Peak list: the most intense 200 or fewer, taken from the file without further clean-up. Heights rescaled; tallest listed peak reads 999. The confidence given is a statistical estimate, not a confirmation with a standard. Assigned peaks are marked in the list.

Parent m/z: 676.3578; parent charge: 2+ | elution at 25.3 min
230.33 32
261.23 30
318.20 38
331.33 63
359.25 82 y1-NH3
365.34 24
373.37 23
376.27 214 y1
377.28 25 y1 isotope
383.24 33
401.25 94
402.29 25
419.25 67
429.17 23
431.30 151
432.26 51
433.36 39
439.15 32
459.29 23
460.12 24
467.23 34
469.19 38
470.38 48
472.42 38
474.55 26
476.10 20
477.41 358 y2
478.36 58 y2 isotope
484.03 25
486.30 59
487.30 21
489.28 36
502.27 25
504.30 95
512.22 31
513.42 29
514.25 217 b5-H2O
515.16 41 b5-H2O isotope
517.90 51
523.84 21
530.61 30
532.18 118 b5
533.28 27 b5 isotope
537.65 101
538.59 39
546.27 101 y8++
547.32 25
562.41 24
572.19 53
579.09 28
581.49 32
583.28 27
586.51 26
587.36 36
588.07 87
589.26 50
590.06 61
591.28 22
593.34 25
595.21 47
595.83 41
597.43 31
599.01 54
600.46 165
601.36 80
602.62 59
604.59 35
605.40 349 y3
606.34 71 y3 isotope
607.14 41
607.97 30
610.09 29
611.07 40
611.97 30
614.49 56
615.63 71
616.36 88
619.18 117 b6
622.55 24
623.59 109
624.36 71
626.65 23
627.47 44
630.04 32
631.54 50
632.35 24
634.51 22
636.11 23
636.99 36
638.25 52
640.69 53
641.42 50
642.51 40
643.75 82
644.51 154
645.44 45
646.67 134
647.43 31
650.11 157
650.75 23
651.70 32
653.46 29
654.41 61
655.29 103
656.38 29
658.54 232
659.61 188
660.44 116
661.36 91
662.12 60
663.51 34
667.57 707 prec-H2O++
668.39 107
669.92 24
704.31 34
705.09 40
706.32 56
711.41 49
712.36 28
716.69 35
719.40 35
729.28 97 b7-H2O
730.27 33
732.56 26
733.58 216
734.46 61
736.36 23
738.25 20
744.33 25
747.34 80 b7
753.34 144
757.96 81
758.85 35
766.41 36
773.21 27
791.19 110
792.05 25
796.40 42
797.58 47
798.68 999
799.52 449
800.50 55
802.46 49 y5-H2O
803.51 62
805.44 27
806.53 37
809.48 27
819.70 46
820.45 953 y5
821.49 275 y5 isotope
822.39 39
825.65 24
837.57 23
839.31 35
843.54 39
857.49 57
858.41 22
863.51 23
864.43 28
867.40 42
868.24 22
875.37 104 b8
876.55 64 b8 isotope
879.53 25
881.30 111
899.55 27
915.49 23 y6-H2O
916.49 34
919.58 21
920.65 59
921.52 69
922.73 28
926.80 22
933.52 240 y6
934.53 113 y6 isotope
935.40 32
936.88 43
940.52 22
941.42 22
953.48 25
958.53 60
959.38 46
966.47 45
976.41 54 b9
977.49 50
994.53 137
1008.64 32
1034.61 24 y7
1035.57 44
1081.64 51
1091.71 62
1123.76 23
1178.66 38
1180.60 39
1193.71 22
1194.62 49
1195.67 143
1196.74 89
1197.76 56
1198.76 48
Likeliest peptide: MEGTISQQTK(tmt)
Confidence in the match: very high, 99%
Not ruled out: none in contention
Modifications: a TMT 6/10/11-plex tag on K10
Chemical formula: C53[13C]4H99N14[15N]O20S
Theoretical neutral mass: 1350.7016 Da
Share of listed intensity explained: 31%
Cleavages seen: 8 of 9
Observed mass: 1350.701 Da

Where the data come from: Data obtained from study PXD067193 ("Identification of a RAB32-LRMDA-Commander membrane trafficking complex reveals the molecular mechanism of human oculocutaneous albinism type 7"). This one is from Homo sapiens. Sample details: material: GFP-trap pulldown from cultured cells; treatment: GFP-trap pull-down; method: TMT 10plex, high-pH fractionated, SPS-MS3, Proteome Discoverer result file. Digestion was done with trypsin. Fragmentation type: CID. Fragment tolerance: 0.5 m/z.